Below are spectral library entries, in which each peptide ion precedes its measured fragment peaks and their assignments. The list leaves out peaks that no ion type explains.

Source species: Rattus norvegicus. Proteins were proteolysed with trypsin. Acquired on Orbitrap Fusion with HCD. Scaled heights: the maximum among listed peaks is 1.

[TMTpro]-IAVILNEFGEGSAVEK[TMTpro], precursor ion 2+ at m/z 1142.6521
305.21,0.41 <intact tag>
334.14,0.05 <internal EFG>
357.18,0.04 <internal LNE>
390.30,0.38 <a1>
418.30,0.71 <b1>
451.32,0.67 <y1>
461.34,0.08 <a2>
489.34,0.86 <b2>
560.41,0.09 <a3>
562.35,0.06 <y2-H2O>
580.36,0.38 <y2>
588.40,1.00 <b3>
673.49,0.04 <a4>
679.43,0.21 <y3>
701.49,0.62 <b4>
750.47,0.13 <y4>
786.58,0.04 <a5>
814.57,0.28 <b5>
837.50,0.05 <y5>
894.52,0.20 <y6>
928.61,0.13 <b6>
1023.56,0.06 <y7>
1029.66,0.04 <a7>
1057.66,0.17 <b7>
1080.58,0.17 <y8>
1134.14,0.07 <precursor-NH3++>
1204.73,0.05 <b8>
1227.65,0.07 <y9>
1470.74,0.09 <y11>
1583.82,0.04 <y12>
Est. probability: 99%